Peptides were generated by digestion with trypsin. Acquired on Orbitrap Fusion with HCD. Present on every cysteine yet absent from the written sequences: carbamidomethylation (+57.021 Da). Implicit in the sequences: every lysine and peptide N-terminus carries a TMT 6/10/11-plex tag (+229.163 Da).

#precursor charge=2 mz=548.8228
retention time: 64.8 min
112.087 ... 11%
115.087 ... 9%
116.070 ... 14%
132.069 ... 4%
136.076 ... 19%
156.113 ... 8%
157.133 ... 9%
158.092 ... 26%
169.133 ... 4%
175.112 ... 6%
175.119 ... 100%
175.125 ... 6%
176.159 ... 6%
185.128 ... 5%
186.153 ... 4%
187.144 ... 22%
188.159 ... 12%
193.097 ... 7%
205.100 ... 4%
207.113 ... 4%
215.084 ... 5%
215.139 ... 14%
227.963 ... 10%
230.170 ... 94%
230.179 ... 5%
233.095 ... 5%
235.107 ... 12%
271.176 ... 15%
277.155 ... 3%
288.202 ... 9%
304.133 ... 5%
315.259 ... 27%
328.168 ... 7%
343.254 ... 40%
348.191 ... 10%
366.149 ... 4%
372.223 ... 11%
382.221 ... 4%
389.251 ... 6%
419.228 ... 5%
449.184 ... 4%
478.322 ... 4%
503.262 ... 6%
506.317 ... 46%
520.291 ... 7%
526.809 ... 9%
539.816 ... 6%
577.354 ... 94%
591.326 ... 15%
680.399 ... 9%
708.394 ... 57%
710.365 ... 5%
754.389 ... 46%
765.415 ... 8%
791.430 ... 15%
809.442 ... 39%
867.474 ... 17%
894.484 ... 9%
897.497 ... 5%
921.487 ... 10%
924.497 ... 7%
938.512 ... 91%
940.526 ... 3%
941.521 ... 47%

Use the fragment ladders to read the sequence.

The precursor at m/z 548.8228, charge 2+, has a neutral mass of 1095.631 Da.

y series read C-terminus first; origin at water plus a proton (19.018):
y1 175.119: +156.101 = R
y2 288.202: +113.083 = L/I
y3 389.251: +101.049 = T
y4 520.291: +131.040 = M
y5 591.326: +71.035 = A
y6 754.389: +163.063 = Y
Delta mass, final y ion to intact peptide (MH+): 342.25 = L/I with the terminal +229.16

b-ion ladder, read starting at the N-terminus, from a single proton (1.007):
b1 343.254: +342.247 = L/I with the terminal +229.16
b2 506.317: +163.063 = Y
b3 577.354: +71.037 = A
b4 708.394: +131.040 = M
b5 809.442: +101.048 = T
Step from the last b ion to MH+ less water: 269.19 = a gap that could be L/I + R

Match: IYAMTLR, calculated mass 1095.631 Da. Caveat: nothing in these steps tells L from I.

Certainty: high
Fragment annotation:
175.12 → y1
288.20 → y2
389.25 → y3
520.29 → y4
591.33 → y5
754.39 → y6
343.25 → b1
506.32 → b2
577.35 → b3
708.39 → b4
809.44 → b5
158.09 → y1-NH3
271.18 → y2-NH3
372.22 → y3-NH3
503.26 → y4-NH3
791.43 → b5-H2O
315.26 → a1
478.32 → a2
680.40 → a4
539.82 → prec-H2O++
187.14 → int(TL-CO)
205.10 → int(MT-CO)
207.11 → int(YA-CO)
215.08 → int(MT-H2O)
215.14 → int(TL)
233.10 → int(MT)
235.11 → int(YA)
304.13 → int(AMT)
366.15 → int(YAM)
112.09 → imm R-NH3
136.08 → imm Y
230.17 → cleaved tag